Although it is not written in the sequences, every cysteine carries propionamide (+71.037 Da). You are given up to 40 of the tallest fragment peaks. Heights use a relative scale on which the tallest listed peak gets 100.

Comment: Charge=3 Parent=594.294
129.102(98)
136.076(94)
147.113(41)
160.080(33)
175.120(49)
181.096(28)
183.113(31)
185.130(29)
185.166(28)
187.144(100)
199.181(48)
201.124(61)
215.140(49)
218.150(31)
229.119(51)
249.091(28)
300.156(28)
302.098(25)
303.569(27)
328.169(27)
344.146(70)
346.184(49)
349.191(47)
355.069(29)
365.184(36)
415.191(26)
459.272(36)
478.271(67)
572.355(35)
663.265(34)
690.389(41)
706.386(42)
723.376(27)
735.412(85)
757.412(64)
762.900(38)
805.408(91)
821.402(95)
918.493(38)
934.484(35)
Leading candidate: M(ox)TLADDVTLDDLIMAK
ID confidence: 60%
Other possibilities: MTLADDVTLDDLIM(ox)AK - 35%
Protein match: 26S proteasome regulatory subunit 4 (PSMC1, A4FUZ3) | Protein positions: 372-387
Fragment ions under the best match:
| m/z | ion |
|---|---|
| 129.102 | y1-H2O+ |
| 147.113 | y1+ |
| 201.124 | y2-NH3+ |
| 218.150 | y2+ |
| 249.091 | b2+ |
| 300.156 | LAD internal |
| 302.098 | ADD internal |
| 344.146 | LDD internal |
| 349.191 | y3+ |
| 663.265 | b6+ |
| 690.389 | y6+ |
| 805.408 | y7+ |
| 918.493 | y8+ |

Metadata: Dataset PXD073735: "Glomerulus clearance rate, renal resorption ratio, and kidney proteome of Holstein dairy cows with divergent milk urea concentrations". The specimen is from Bos taurus. Sample conditions: strain: German Holstein; material: kidney cortex and medulla; medium: total mixed ration, 15% crude protein. The digestion used trypsin. Acquisition instrument: Q Exactive HF.